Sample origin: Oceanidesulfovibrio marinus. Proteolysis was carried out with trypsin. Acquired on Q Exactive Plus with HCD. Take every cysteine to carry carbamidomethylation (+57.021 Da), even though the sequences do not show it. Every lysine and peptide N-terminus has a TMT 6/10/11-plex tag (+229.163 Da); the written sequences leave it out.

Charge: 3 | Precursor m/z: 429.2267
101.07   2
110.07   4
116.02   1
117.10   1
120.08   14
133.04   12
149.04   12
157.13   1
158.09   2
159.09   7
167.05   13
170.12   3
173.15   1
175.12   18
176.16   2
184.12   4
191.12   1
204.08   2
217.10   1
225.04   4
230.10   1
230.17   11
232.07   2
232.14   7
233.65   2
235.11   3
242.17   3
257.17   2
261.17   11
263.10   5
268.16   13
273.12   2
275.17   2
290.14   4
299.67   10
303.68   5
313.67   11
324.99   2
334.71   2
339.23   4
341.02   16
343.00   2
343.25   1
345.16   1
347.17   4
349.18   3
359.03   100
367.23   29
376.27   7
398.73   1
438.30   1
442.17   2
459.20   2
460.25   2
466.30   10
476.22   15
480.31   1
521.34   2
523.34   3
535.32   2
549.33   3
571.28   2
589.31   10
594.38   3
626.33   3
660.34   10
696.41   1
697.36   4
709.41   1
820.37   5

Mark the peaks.
y1 +R 175.12, y2 +D 290.14, y3 +W 476.22, y4 +L 589.31, y5 +A 660.34, y6 +C 820.37, b1 +H 367.23, b1^2 184.12, b2 +V 466.30, b2^2 233.65, b3 +C 626.33, b3^2 313.67, b4 +A 697.36, b4^2 349.18, y1-NH3 158.09, y2-NH3 273.12, y3-NH3 459.20, y3-NH3^2 230.10, a1 339.23, a2 438.30, internal CAL 345.16, imm. H 110.07, imm. C(cam) 133.04, imm. W 159.09, tag ion 230.17

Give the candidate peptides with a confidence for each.
* HVCALWDR - 0.99

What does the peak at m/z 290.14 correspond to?
Peak m/z 290.14 -> y2: the last 2 residues (DR), charge 1+.

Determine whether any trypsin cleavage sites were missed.
Zero.

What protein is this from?
YcaO domain-containing protein (E8L03_06430, A0ABX6NDA9), residues 205 to 212; the same sequence is also encoded elsewhere (other genes: 1).

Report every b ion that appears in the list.
b1, b2, b3 and b4.